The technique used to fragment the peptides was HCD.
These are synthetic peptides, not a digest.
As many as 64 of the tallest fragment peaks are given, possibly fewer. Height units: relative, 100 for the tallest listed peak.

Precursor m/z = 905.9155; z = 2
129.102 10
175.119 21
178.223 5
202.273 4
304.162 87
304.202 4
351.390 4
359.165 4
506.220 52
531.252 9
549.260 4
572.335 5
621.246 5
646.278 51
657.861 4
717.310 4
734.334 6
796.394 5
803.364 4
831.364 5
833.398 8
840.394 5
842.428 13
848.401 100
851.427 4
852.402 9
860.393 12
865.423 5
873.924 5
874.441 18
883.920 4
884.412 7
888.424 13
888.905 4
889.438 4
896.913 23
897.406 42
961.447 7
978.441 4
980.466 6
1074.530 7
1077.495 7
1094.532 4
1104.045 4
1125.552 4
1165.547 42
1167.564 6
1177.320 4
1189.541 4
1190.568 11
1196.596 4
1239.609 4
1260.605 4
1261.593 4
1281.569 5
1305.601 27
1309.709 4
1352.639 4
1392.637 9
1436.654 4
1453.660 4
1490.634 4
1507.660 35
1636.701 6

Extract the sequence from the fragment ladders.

The 2+ precursor at m/z 905.9155 corresponds to a neutral mass of 1809.816 Da.

Stepping through the y ions from the C-terminus, beginning from water plus a proton (19.018):
y1 175.119: +156.101 = R
y2 304.162: +129.043 = E
y4 506.220: +202.058 = a gap (could be A + M, or D + S, in either order)
y5 621.246: +115.026 = D
y6 734.334: +113.088 = L/I
y7 833.398: +99.064 = V
y8 980.466: +147.068 = F
y10 1165.547: +185.081 = a gap (could be A + N, or G + Q, in either order)
Last y -> MH+ (whole peptide): 645.28 = a gap of unknown composition

b series from the N-terminal end, starting value H+ (1.007):
b? 359.165: +358.158 = a gap of unknown composition
b? 531.252: +172.087 = a gap (could be A + T, in either order)
b? 646.278: +115.026 = D
b? 717.310: +71.032 = A
b? 831.364: +114.054 = N
b? 1077.495: +246.131 = a gap (could be F + V, in either order)
b? 1190.568: +113.073 = L/I
b? 1305.601: +115.033 = D
b? 1392.637: +87.036 = S
b? 1507.660: +115.023 = D
b? 1636.701: +129.041 = E
Beyond the last b ion, up to the whole peptide (MH+, less water): 156.11 = R

Sequence with mass gaps: <358.158><172.087>DANFVLDSDER. L stands for leucine or isoleucine, which have the same mass.

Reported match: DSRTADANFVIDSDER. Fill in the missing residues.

358.158 = DSR (calculated 358.160)
172.087 = TA (calculated 172.085)
Its calculated mass is 1809.813 Da, and the precursor gives 1809.816.

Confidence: confident, 99%
What each peak is: y15++ 848.401 | y2 304.162 | y4 506.220 | b6 646.278 | precursor-NH3++ 897.406 | y10 1165.547 | b14 1507.660 | b12 1305.601 | precursor-H2O++ 896.913 | y1 175.119 | b11 1190.568 | b5 531.252 | b13 1392.637 | y7 833.398 | b10 1077.495 | y6 734.334 | b15 1636.701 | y8 980.466 | b8 831.364 | y5 621.246 | b3 359.165 | b14-NH3 1490.634 | b7 717.310 | a8 803.364